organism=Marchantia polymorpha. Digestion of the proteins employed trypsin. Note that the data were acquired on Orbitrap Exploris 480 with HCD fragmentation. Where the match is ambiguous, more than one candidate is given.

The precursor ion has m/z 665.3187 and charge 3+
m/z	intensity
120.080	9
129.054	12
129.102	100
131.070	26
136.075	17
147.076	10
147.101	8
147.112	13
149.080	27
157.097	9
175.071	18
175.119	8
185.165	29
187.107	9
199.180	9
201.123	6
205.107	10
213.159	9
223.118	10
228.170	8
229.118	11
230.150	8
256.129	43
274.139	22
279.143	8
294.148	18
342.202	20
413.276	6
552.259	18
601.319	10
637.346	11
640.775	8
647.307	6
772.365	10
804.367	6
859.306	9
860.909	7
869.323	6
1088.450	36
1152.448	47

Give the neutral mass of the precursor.
The calculation (m/z − 1.00728) × 3 returns 1992.934 Da.

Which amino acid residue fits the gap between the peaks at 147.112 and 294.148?
The distance between the peaks is 147.036, which fits the residue mass of methionine (M) with oxidation, 147.035.

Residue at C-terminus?
K = lysine.

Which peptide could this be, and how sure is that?
SSVLLDVKPWDDETDM[Oxidation]K (very high, 99%)

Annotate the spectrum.
mz,ion
129.102,y1-H2O
1152.448,y9
256.129,b3-H2O
1088.450,y9-CH4SO
274.139,b3
342.202,int. LLD
175.071,b2
294.148,y2
147.112,y1
147.076,a2
772.365,y13-CH4SO 2+
230.150,y2-CH4SO
640.775,y10 2+
860.909,y14 2+
804.367,y13 2+
413.276,int. SVLL
869.323,y7

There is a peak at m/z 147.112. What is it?
The identity of the m/z 147.112 peak is y1: the last residue (K), charge 1+.

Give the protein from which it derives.
Translation elongation factor EF1B beta/delta subunit guanine nucleotide exchange domain-containing protein (MARPO_0064s0033, A0A2R6WR75), residues 156 to 172.

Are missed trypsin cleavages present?
No site was missed.

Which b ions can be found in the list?
b2 and b3.